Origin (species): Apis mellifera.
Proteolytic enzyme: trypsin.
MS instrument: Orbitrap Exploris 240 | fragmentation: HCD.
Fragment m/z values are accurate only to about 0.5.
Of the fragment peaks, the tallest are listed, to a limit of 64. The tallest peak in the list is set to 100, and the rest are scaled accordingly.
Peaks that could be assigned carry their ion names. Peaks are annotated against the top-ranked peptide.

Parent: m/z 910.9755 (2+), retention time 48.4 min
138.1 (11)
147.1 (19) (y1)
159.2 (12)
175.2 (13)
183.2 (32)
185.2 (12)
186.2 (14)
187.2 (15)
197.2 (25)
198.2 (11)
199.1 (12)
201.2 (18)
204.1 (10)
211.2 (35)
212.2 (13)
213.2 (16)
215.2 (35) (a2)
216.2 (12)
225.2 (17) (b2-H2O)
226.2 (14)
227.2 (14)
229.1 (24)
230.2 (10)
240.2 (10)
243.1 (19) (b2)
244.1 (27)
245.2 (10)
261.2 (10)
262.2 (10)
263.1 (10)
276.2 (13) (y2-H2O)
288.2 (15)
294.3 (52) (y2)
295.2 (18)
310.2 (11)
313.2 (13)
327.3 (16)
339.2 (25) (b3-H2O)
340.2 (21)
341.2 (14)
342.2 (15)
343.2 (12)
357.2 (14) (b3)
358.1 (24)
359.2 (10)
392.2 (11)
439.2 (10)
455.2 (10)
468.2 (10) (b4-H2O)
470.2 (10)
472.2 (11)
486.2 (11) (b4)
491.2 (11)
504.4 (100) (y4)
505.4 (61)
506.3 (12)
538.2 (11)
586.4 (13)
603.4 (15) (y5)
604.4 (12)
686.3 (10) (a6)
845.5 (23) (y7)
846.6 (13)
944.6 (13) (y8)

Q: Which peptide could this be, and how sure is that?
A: ELNENNYVLEVPIFK
Match probability: 0.99
Other possibilities: none found

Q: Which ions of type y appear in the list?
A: y1, y2, y4, y5, y7 and y8.

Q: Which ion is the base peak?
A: The peak at m/z 504.4 comes from y4, that is, the last 4 residues (PIFK), charge 1+.

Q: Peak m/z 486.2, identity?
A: What appears at m/z 486.2 is b4, namely the first 4 residues (ELNE), charge 1+.